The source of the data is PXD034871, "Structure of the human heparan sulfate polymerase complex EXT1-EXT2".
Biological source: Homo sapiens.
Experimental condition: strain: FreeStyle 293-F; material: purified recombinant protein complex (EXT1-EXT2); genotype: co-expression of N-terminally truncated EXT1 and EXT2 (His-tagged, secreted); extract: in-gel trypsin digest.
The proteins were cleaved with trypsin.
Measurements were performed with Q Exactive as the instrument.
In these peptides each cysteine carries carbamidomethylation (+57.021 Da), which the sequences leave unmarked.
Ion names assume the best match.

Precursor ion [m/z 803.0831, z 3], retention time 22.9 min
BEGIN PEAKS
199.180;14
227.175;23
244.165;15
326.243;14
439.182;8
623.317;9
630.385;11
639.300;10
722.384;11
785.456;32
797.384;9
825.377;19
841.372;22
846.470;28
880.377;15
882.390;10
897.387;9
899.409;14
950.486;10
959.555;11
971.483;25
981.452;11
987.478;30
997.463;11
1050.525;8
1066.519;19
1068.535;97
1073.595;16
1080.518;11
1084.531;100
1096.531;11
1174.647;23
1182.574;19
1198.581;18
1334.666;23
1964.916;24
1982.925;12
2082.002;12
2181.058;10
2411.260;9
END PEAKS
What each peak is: {"244.165": "y2", "971.483": "y8", "1068.535": "y9", "1182.574": "y10", "1982.925": "y16", "2082.002": "y17", "2181.058": "y18", "227.175": "b2", "326.243": "b3", "1050.525": "y9-H2O", "1964.916": "y16-H2O", "199.180": "a2", "439.182": "internal-PPED", "639.300": "internal-PPEDSL"}
Peptide: LLVVW(+15.99)NNQNKNPPEDSLWPK
Assignment confidence: 25%
Lower-ranked matches: LLVVWNNQNKNPPEDSLW(+15.99)PK (confidence 5%); something else (confidence 70%)
Precursor neutral mass: 2406.227 Da